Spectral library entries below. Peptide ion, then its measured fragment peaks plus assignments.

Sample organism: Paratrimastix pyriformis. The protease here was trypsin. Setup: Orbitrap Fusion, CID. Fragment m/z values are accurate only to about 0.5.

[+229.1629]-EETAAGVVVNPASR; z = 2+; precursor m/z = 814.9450
354.20 ... 0.16, 359.19 ... 0.60 "b(1)", 360.21 ... 0.29,
430.29 ... 0.21 "y(4)", 462.21 ... 0.28, 488.23 ... 0.41 "b(2)",
589.30 ... 0.25 "b(3)", 643.31 ... 0.22 "y(6)", 644.31 ... 0.18,
660.27 ... 0.38 "b(4)", 661.29 ... 0.17 "b(4)+i", 731.42 ... 0.33 "b(5)",
732.29 ... 0.21, 742.39 ... 0.37 "y(7)", 743.42 ... 0.25,
751.40 ... 0.64, 788.49 ... 0.35 "b(6)", 789.48 ... 0.17 "b(6)+i",
793.46 ... 0.35, 797.39 ... 0.69, 806.44 ... 1.00,
887.38 ... 0.27 "b(7)", 888.28 ... 0.41, 898.59 ... 0.32 "y(9)",
899.56 ... 0.44, 970.49 ... 0.44, 986.55 ... 0.27 "b(8)",
987.59 ... 0.33, 1041.57 ... 0.34, 1086.55 ... 0.42,
1141.75 ... 0.27 "y(12)", 1142.78 ... 0.30, 1199.78 ... 0.19 "b(10)",
1200.81 ... 0.38, 1270.80 ... 0.26 "y(13)", 1271.88 ... 0.70,
1471.89 ... 0.45, 1472.92 ... 0.44, 1474.97 ... 0.17,
1475.98 ... 0.17
Reliability: firm, 99%

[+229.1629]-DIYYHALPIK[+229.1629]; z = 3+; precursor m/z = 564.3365
293.76 ... 0.04 "y(3)^2", 345.26 ... 0.01, 350.26 ... 0.02,
376.26 ... 0.05 "y(1)", 447.30 ... 0.03, 454.36 ... 0.01,
461.34 ... 0.33 "b(5)^2", 482.76 ... 0.02, 489.41 ... 0.03 "y(2)",
496.85 ... 1.00 "b(6)^2", 539.28 ... 0.11, 543.62 ... 0.04,
552.45 ... 0.02, 553.27 ... 0.83 "b(7)^2", 554.17 ... 0.07,
585.33 ... 0.03, 586.42 ... 0.85 "y(3)", 587.50 ... 0.09 "y(3)+i",
601.83 ... 0.01, 621.33 ... 0.02 "b(3)", 658.35 ... 0.01,
699.46 ... 0.13 "y(4)", 700.59 ... 0.02 "y(4)+i", 770.49 ... 0.06 "y(5)",
784.44 ... 0.08 "b(4)", 785.55 ... 0.01 "b(4)+i", 921.60 ... 0.01,
992.61 ... 0.01, 1105.70 ... 0.01
Reliability: firm, 99%

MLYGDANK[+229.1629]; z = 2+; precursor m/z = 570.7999
217.20 ... 0.11 "a(2)", 245.18 ... 0.11 "b(2)", 363.18 ... 0.05,
376.30 ... 0.19 "y(1)", 407.22 ... 0.04, 408.25 ... 0.12 "b(3)",
440.04 ... 0.09, 448.77 ... 1.00 "y(6)^2", 449.60 ... 0.04,
450.43 ... 0.04, 461.20 ... 0.04, 465.23 ... 0.06 "b(4)",
490.32 ... 0.34 "y(2)", 498.20 ... 0.09, 505.34 ... 0.07 "y(7)^2",
512.39 ... 0.04, 521.39 ... 0.05, 537.63 ... 0.04,
538.82 ... 0.21, 543.87 ... 0.09, 546.64 ... 0.06,
549.81 ... 0.39, 550.81 ... 0.04, 553.08 ... 0.16,
556.28 ... 0.05, 557.47 ... 0.04, 559.17 ... 0.04,
561.87 ... 0.75 "precursor-18^2", 565.15 ... 0.04, 580.19 ... 0.06 "b(5)",
592.01 ... 0.04, 627.38 ... 0.05, 633.25 ... 0.04 "b(6)-18",
651.27 ... 0.11 "b(6)", 676.36 ... 0.12 "y(4)", 683.63 ... 0.06,
733.49 ... 0.35 "y(5)", 765.31 ... 0.06 "b(7)", 777.95 ... 0.04,
896.46 ... 0.22 "y(6)"
Reliability: firm, 99%

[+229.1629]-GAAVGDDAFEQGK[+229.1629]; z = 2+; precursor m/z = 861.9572
330.33 ... 0.16 "a(2)", 358.28 ... 0.36 "b(2)", 376.42 ... 0.14 "y(1)",
401.30 ... 0.16 "a(3)", 429.31 ... 0.49 "b(3)", 430.26 ... 0.18 "b(3)+i",
433.40 ... 0.17 "y(2)", 501.32 ... 0.13, 528.40 ... 0.39 "b(4)",
561.28 ... 0.35 "y(3)", 562.32 ... 0.15 "y(3)+i", 690.39 ... 0.19 "y(4)",
700.43 ... 0.88 "b(6)", 701.37 ... 0.32 "b(6)+i", 815.34 ... 1.00 "b(7)",
816.41 ... 0.76, 830.55 ... 0.24, 844.33 ... 0.14,
853.29 ... 0.60 "precursor-18^2", 853.98 ... 0.27, 887.22 ... 0.13,
908.50 ... 0.87 "y(6)", 909.56 ... 0.87, 1023.59 ... 0.47 "y(7)",
1024.56 ... 0.73, 1033.55 ... 0.18 "b(9)", 1034.56 ... 0.22,
1162.67 ... 0.16 "b(10)", 1163.69 ... 0.27, 1195.71 ... 0.46 "y(9)",
1196.64 ... 0.68, 1291.79 ... 0.22, 1294.76 ... 0.15 "y(10)",
1295.85 ... 0.19, 1365.76 ... 0.22 "y(11)", 1366.83 ... 0.27,
1565.87 ... 0.58, 1566.87 ... 0.42, 1568.91 ... 0.21,
1569.85 ... 0.20
Reliability: firm, 99%